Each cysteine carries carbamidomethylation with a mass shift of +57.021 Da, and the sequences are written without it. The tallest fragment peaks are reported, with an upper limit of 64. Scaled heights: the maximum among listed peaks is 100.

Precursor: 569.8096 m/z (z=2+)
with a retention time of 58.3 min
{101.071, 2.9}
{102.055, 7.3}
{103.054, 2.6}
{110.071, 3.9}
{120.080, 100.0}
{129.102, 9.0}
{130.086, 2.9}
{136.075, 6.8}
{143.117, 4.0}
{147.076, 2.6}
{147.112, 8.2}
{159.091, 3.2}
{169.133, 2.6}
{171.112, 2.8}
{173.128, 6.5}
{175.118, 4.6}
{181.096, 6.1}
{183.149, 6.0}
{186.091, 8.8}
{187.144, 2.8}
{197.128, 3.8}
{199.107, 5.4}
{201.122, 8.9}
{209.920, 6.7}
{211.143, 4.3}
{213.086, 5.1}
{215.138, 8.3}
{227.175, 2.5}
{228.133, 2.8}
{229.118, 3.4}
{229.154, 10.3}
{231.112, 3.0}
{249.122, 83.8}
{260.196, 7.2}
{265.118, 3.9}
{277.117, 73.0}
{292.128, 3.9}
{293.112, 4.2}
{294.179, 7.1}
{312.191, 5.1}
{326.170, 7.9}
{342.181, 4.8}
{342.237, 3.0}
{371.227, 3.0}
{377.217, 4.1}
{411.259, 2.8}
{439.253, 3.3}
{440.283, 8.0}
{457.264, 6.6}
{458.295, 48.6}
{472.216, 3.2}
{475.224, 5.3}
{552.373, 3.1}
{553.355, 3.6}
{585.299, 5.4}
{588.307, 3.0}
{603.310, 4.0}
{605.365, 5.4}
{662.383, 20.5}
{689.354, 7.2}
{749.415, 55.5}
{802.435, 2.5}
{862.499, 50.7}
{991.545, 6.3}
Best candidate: FEISGFPTIK
Assignment confidence: 99%
Monoisotopic mass: 1137.6070 Da
Precursor error: -2.1 ppm
Share of listed intensity explained: 77%
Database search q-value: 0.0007
Source protein: Probable protein disulfide-isomerase A4 isoform X1 (LOC116305047, A0A6P8IXX3)
Peak labels: 102.055 is E immonium, 120.080 is F immonium, 129.102 is y1-H2O, 130.086 is y1-NH3, 147.112 is y1, 171.112 is int. PT-CO, 173.128 is int. IS-CO, 181.096 is int. PT-H2O, 187.144 is int. TI-CO, 197.128 is int. TI-H2O, 199.107 is int. PT, 201.122 is int. IS, 215.138 is int. TI, 249.122 is a2, 260.196 is y2, 277.117 is b2, 292.128 is int. SGF, 294.179 is y5-H2O^2, 312.191 is int. PTI, 440.283 is y4-H2O, 458.295 is y4, 605.365 is y5, 662.383 is y6, 749.415 is y7, 862.499 is y8, 991.545 is y9

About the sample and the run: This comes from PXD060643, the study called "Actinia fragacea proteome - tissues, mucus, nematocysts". The sample analysed here came from Actinia fragacea. Digest: trypsin. Instrument and fragmentation method: Q Exactive HF, HCD.